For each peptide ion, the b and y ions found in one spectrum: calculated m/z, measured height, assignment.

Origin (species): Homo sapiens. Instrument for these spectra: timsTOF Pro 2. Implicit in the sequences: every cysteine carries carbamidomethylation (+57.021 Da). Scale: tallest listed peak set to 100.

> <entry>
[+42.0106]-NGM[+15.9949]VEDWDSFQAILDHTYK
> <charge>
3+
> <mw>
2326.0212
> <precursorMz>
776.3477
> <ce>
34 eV
Ion m/z      abundance    Ion
--------------------------------------
411.224      52           y3
445.243      74           y7^2
480.761      89           y8^2
548.283      85           y4
663.310      66           y5
776.394      71           y6
869.907      100          y14^2
889.478      30           y7
934.429      65           y15^2
960.515      61           y8
1009.433     40           b17^2
1088.573     31           y9
//

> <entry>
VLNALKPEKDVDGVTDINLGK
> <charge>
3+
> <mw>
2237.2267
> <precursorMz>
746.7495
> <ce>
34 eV
Ion m/z      abundance    Ion
--------------------------------------
213.160      56           b2
327.203      33           b3
398.240      48           b4
431.261      30           y4
511.324      27           b5
544.345      32           y5
554.822      51           b10^2
565.806      46           y11^2
604.356      65           b11^2
639.419      32           b6
659.372      40           y6
661.869      100          b12^2
690.380      31           b13^2
739.914      55           b14^2
760.420      73           y7
800.415      93           y15^2
847.952      42           b16^2
859.488      32           y8
864.462      42           y16^2
865.514      41           b8
904.494      32           b17^2
916.510      36           y9
921.004      32           y17^2
956.523      36           y18^2
961.515      32           b18^2
993.609      25           b9
1013.544     27           y19^2
1018.057     52           b19^2
1031.537     50           y10
1046.568     27           b20^2
1070.086     34           y20^2
1108.636     29           b10
1130.605     28           y11
1245.632     29           y12
1599.822     13           y15
//

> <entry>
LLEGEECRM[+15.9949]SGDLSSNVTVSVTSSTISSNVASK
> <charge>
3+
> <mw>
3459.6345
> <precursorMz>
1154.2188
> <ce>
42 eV
Ion m/z      abundance    Ion
--------------------------------------
234.145      64           y2
404.250      39           y4
497.264      50           y10^2
518.293      31           y5
605.325      53           y6
692.357      65           y7
753.832      50           b13^2
805.441      27           y8
947.419      45           b17^2
978.000      41           y20^2
993.521      22           y10
997.943      61           b18^2
1034.542     69           y21^2
1047.478     84           b19^2
1080.553     30           y11
1090.994     100          b20^2
1092.056     44           y22^2
1134.492     18           b9
1140.528     38           b21^2
1181.601     20           y12
1234.568     38           b23^2
1278.084     33           b24^2
1280.669     29           y13
1367.701     14           y14
1428.666     34           b27^2
1466.770     45           y15
1666.886     5            y17
//

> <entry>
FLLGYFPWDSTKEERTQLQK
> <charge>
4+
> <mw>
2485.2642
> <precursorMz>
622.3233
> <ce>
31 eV
Ion m/z      abundance    Ion
--------------------------------------
261.160      49           b2
374.244      9            b3
388.255      41           y3
431.265      33           b4
451.756      41           y7^2
580.325      55           y9^2
594.329      65           b5
630.849      43           y10^2
674.365      35           y11^2
728.369      46           b12^2
731.878      64           y12^2
741.397      28           b6
824.918      51           y13^2
873.444      100          y14^2
946.979      71           y15^2
1031.548     55           y8
1057.021     45           y17^2
1347.723     42           y11
//

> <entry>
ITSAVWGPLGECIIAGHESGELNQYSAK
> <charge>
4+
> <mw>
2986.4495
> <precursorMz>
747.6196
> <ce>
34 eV
Ion m/z      abundance    Ion
--------------------------------------
215.139      54           b2
298.656      87           y5^2
302.171      69           b3
373.208      49           b4
468.245      32           y4
472.277      100          b5
596.304      18           y5
658.356      24           b6
681.818      83           y12^2
710.329      53           y13^2
710.347      16           y6
715.377      53           b7
745.847      76           y14^2
802.389      88           y15^2
812.430      27           b8
823.431      39           y7
858.931      49           y16^2
925.514      45           b9
938.947      66           y17^2
946.472      47           b18^2
952.473      47           y8
982.536      24           b10
1003.468     53           y18^2
1031.979     80           y19^2
1083.020     34           b21^2
1088.521     90           y20^2
1096.527     29           y10
1111.578     39           b11
1137.047     58           y21^2
1225.570     30           y11
1258.597     46           y23^2
1260.613     66           b24^2
1271.609     51           b12
1343.650     25           y25^2
1362.628     12           y12
//

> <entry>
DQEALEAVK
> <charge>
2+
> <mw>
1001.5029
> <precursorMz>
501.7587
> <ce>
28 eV
Ion m/z      abundance    Ion
--------------------------------------
244.093      36           b2
317.218      39           y3
373.135      44           b3
446.261      51           y4
557.257      28           b5
559.345      69           y5
630.382      100          y6
686.299      54           b6
759.425      73           y7
//

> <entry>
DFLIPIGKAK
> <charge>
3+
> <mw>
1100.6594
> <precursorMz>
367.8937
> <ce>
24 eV
Ion m/z      abundance    Ion
--------------------------------------
307.205      60           y6^2
363.747      45           y7^2
376.187      34           b3
403.266      42           y4
489.271      9            b4
516.350      51           y5
613.403      100          y6
726.487      28           y7
//

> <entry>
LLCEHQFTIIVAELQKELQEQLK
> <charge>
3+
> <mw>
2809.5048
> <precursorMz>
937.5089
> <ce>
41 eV
Ion m/z      abundance    Ion
--------------------------------------
260.197      77           y2
387.206      57           b3
388.255      61           y3
508.293      72           y8^2
516.249      73           b4
571.787      50           b9^2
628.864      70           y10^2
653.308      40           b5
713.382      75           b12^2
758.441      55           y6
781.366      81           b6
887.483      79           y7
898.474      80           b15^2
928.435      100          b7
942.046      28           y16^2
1015.578     66           y8
1015.580     57           y17^2
1027.043     73           b17^2
1029.482     22           b8
1142.566     87           b9
1143.637     33           y9
1148.139     73           y19^2
1255.650     66           b10
1276.165     90           b21^2
1292.676     52           y21^2
1425.756     50           b12
1555.869     33           y13
//